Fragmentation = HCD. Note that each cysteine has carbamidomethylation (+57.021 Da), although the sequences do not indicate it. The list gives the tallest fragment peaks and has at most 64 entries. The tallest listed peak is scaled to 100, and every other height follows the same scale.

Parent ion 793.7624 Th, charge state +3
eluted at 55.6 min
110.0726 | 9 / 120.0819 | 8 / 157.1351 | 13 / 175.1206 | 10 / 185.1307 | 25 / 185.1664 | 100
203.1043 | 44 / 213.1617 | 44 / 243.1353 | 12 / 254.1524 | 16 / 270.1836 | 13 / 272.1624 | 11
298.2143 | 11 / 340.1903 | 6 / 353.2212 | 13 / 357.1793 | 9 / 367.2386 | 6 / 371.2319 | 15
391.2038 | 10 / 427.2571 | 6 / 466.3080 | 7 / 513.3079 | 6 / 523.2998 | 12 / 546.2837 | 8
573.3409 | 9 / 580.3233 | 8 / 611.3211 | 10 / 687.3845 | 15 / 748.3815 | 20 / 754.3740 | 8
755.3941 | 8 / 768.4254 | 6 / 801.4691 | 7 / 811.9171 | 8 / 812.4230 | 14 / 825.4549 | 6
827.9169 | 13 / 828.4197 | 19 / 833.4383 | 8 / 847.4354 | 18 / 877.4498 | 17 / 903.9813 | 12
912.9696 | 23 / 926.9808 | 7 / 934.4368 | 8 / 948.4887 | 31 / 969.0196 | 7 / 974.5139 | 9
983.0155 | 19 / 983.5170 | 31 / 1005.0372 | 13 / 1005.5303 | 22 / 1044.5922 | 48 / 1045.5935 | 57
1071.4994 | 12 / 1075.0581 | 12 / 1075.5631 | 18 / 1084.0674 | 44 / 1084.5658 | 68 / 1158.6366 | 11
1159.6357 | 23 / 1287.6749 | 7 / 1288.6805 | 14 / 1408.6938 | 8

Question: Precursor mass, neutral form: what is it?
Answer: 2378.265 Da; that is (m/z − 1.00728) times 3.

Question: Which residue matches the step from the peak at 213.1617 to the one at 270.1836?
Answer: The gap equals 57.0219 and corresponds to glycine (G), which has a residue mass of 57.0215.

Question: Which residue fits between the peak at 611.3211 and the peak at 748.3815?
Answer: The spacing of 137.0604 matches histidine (H), whose residue mass is 137.0589.

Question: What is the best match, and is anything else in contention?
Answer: VLGTLAAVFVSHLHADHHTGLPS
Estimated probability: 0.99

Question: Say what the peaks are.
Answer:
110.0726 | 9 imm H / 120.0819 | 8 imm F / 157.1351 | 13 unknown / 175.1206 | 10 unknown / 185.1307 | 25 unknown / 185.1664 | 100 a2
203.1043 | 44 y2 / 213.1617 | 44 b2 / 243.1353 | 12 unknown / 254.1524 | 16 int(LGT-H2O) / 270.1836 | 13 b3 / 272.1624 | 11 int(LGT)
298.2143 | 11 unknown / 340.1903 | 6 unknown / 353.2212 | 13 b4-H2O / 357.1793 | 9 unknown / 367.2386 | 6 unknown / 371.2319 | 15 b4
391.2038 | 10 unknown / 427.2571 | 6 unknown / 466.3080 | 7 b5-H2O / 513.3079 | 6 unknown / 523.2998 | 12 unknown / 546.2837 | 8 unknown
573.3409 | 9 unknown / 580.3233 | 8 unknown / 611.3211 | 10 y6 / 687.3845 | 15 unknown / 748.3815 | 20 y7 / 754.3740 | 8 y14^2
755.3941 | 8 unknown / 768.4254 | 6 unknown / 801.4691 | 7 unknown / 811.9171 | 8 unknown / 812.4230 | 14 unknown / 825.4549 | 6 unknown
827.9169 | 13 y15^2 / 828.4197 | 19 y15^2 M+1 / 833.4383 | 8 unknown / 847.4354 | 18 unknown / 877.4498 | 17 y16^2 / 903.9813 | 12 unknown
912.9696 | 23 y17^2 / 926.9808 | 7 unknown / 934.4368 | 8 unknown / 948.4887 | 31 y18^2 / 969.0196 | 7 unknown / 974.5139 | 9 unknown
983.0155 | 19 unknown / 983.5170 | 31 unknown / 1005.0372 | 13 y19^2 / 1005.5303 | 22 y19^2 M+1 / 1044.5922 | 48 unknown / 1045.5935 | 57 unknown
1071.4994 | 12 y10 / 1075.0581 | 12 y21-H2O^2 / 1075.5631 | 18 y21-H2O^2 M+1 / 1084.0674 | 44 y21^2 / 1084.5658 | 68 y21^2 M+1 / 1158.6366 | 11 unknown
1159.6357 | 23 unknown / 1287.6749 | 7 unknown / 1288.6805 | 14 unknown / 1408.6938 | 8 y13
Probably co-isolated: AIIENPFLNGEVIR/2 at m/z 792.94, with y1 at 175.1206 | b2 at 185.1307 | b3 at 298.2143 | b4 at 427.2571 | y5 at 573.3409 | y6 at 687.3845 | y9 at 1044.5922 | y10 at 1158.6366 | y11 at 1287.6749